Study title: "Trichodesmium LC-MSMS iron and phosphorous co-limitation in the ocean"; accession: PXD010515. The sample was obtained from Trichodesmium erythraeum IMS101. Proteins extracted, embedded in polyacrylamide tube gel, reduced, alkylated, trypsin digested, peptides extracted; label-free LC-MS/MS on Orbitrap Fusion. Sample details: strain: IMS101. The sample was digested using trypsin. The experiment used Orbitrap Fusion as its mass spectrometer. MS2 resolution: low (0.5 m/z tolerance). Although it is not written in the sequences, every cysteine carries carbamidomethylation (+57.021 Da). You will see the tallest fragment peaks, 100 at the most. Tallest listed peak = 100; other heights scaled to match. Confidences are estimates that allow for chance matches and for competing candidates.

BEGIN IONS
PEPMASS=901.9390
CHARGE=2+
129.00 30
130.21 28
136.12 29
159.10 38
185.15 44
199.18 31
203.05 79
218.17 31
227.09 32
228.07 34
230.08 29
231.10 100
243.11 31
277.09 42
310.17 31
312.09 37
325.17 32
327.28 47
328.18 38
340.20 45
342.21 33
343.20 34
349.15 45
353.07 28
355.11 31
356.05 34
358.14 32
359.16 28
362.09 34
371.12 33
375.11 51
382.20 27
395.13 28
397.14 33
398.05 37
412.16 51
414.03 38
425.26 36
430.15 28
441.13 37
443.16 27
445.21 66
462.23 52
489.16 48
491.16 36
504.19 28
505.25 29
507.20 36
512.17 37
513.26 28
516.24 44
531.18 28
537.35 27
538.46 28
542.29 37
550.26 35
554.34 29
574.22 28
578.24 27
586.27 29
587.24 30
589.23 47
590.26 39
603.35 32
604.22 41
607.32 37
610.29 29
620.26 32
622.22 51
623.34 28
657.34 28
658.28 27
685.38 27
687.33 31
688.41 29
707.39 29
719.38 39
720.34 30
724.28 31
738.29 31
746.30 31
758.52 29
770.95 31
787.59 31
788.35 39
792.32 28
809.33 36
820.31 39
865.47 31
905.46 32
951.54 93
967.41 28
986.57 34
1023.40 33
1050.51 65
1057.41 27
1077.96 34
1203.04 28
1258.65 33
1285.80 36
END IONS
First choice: TEMDYLVVENFLMAK
Probability correct: 90%
Formula: C81H127N17O25S2 | Theoretical neutral mass: 1801.8630 Da | Error: +0.2 ppm | Explained intensity: 16% | Bond coverage: 7 of 14 | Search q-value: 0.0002 | Protein match: Carbamoyltransferase (Tery_1703, Q114V6) | Taxon: Trichodesmium erythraeum | Neutral mass: 1801.863 Da | Order not fixed by the main ion series: T1-E2, D4-L6, V8-F11, A14-K15
Matched peaks: 231.10 -> b2+; 951.54 -> y8+; 203.05 -> a2+; 1050.51 -> y9+; 462.23 -> y4+; 622.22 -> b5-H2O+; 349.15 -> y3+; 362.09 -> b3+; 218.17 -> y2+; 136.12 -> Y immonium